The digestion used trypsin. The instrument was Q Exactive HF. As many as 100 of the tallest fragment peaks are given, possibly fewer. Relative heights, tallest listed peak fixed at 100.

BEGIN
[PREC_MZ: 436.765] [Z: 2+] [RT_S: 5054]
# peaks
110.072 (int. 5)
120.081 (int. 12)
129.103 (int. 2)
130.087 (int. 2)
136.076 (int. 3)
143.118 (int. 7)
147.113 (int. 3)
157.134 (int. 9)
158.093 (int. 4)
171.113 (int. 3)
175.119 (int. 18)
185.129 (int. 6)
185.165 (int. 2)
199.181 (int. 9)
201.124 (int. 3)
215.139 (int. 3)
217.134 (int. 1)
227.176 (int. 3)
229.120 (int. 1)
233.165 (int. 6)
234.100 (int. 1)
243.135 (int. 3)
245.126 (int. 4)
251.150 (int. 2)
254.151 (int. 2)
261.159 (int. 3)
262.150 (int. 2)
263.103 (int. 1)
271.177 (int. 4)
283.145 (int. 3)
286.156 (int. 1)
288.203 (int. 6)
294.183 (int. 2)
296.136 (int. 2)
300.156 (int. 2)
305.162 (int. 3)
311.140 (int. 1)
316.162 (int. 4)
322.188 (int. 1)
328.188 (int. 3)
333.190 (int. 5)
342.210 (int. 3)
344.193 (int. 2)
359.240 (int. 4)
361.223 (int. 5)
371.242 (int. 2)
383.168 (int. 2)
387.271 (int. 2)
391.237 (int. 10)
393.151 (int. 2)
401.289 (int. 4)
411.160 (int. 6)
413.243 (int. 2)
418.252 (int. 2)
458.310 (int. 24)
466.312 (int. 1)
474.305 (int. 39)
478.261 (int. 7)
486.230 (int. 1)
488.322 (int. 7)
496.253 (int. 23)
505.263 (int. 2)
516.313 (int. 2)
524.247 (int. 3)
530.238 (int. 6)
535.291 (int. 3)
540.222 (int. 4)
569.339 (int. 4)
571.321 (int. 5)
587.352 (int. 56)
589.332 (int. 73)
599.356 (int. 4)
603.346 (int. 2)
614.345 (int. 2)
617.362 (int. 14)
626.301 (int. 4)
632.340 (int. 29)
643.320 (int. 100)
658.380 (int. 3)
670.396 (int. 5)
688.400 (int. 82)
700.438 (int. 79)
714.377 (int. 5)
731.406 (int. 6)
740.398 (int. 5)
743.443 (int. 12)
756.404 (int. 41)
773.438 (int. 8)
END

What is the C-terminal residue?
R, that is, arginine.

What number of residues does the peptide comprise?
8 residues long.

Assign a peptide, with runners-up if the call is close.
1. ALVDLVSR	99%

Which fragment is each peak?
[(157.134, "a2"), (158.093, "y1-NH3"), (175.119, "y1"), (185.129, "b2"), (245.126, "y2-NH3"), (262.150, "y2"), (328.188, "internal LVD"), (344.193, "y3-NH3"), (361.223, "y3"), (474.305, "y4"), (571.321, "y5-H2O"), (589.332, "y5"), (670.396, "y6-H2O"), (688.400, "y6")]

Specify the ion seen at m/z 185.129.
The peak at m/z 185.129 is b2: the first 2 residues (AL), charge 1+.